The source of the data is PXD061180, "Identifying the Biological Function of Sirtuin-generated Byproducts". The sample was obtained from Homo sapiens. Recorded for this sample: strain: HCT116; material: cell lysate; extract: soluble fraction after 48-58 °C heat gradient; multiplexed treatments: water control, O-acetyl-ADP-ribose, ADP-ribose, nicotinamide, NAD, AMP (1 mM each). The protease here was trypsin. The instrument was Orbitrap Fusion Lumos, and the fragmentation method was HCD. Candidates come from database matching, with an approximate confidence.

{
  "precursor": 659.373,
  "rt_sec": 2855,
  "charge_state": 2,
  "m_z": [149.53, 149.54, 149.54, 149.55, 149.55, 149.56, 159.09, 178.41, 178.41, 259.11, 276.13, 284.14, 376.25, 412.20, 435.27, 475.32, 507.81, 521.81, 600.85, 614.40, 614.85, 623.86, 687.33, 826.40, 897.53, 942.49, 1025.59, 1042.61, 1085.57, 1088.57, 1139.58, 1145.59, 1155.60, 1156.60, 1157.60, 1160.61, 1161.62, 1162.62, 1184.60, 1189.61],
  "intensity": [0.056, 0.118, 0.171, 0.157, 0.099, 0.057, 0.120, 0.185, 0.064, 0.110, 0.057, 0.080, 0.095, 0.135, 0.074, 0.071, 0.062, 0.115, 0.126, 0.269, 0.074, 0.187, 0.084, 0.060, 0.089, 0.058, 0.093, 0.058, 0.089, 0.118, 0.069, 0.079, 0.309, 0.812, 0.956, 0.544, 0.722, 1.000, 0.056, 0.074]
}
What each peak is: b3-NH3 (614.40), imm. W (159.09), b6²⁺ (521.81), b1 (376.25), b6-NH3 (1025.59), b5-NH3 (897.53), y5 (687.33), b7²⁺ (614.85), b2 (475.32), y6-NH3 (826.40), y7 (942.49), b6 (1042.61), y2 (276.13)
Peptide call: [TMTpro]-AVRPWQWA [very high]
Molecular formula: C57[13C]7H93N15[15N]2O13 | Monoisotopic mass: 1316.7314 Da | Matched intensity: 16% | Bonds covered: 5 of 7 | Organism: Homo sapiens | Observed mass: 1316.731 Da | Residues whose order the peaks leave open: P4-Q6